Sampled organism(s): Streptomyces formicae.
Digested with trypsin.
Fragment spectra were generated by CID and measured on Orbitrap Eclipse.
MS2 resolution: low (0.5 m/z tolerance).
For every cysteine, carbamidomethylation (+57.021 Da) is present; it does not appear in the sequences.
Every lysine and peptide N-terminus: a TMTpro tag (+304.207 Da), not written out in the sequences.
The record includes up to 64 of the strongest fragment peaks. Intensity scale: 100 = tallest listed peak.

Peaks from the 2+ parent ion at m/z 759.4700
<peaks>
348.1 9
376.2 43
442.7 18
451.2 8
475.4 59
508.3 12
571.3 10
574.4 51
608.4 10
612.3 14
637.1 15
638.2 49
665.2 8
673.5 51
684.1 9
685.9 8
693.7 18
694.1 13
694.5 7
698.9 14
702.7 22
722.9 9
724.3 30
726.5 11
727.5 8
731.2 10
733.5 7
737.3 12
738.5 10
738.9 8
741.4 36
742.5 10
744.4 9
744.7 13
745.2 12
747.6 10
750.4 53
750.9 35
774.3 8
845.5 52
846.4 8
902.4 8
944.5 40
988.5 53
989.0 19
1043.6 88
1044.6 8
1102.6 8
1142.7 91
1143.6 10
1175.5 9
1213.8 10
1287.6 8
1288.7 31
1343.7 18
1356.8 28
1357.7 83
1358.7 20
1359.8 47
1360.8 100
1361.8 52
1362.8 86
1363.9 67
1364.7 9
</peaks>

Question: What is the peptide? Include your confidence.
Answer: AVVVATGLSGLAR
Probability correct: 99%

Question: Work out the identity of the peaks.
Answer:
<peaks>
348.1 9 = ?
376.2 43 = b1
442.7 18 = ?
451.2 8 = ?
475.4 59 = b2
508.3 12 = ?
571.3 10 = ?
574.4 51 = b3
608.4 10 = ?
612.3 14 = ?
637.1 15 = ?
638.2 49 = ?
665.2 8 = ?
673.5 51 = b4 or y7
684.1 9 = ?
685.9 8 = ?
693.7 18 = ?
694.1 13 = ?
694.5 7 = ?
698.9 14 = ?
702.7 22 = ?
722.9 9 = ?
724.3 30 = ?
726.5 11 = b5-H2O
727.5 8 = ?
731.2 10 = ?
733.5 7 = ?
737.3 12 = ?
738.5 10 = ?
738.9 8 = ?
741.4 36 = ?
742.5 10 = ?
744.4 9 = b5
744.7 13 = ?
745.2 12 = ?
747.6 10 = ?
750.4 53 = p-H2O^2
750.9 35 = ?
774.3 8 = y8
845.5 52 = y9
846.4 8 = y9 M+1
902.4 8 = b7
944.5 40 = y10
988.5 53 = ?
989.0 19 = ?
1043.6 88 = y11
1044.6 8 = y11 M+1
1102.6 8 = b9
1142.7 91 = y12
1143.6 10 = y12 M+1
1175.5 9 = ?
1213.8 10 = ?
1287.6 8 = ?
1288.7 31 = ?
1343.7 18 = b12
1356.8 28 = ?
1357.7 83 = ?
1358.7 20 = ?
1359.8 47 = ?
1360.8 100 = ?
1361.8 52 = ?
1362.8 86 = ?
1363.9 67 = ?
1364.7 9 = ?
</peaks>

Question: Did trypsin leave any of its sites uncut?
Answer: The peptide contains none.

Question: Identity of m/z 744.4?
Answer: The peak at m/z 744.4 belongs to b5, i.e. the first 5 residues (AVVVA), charge 1+.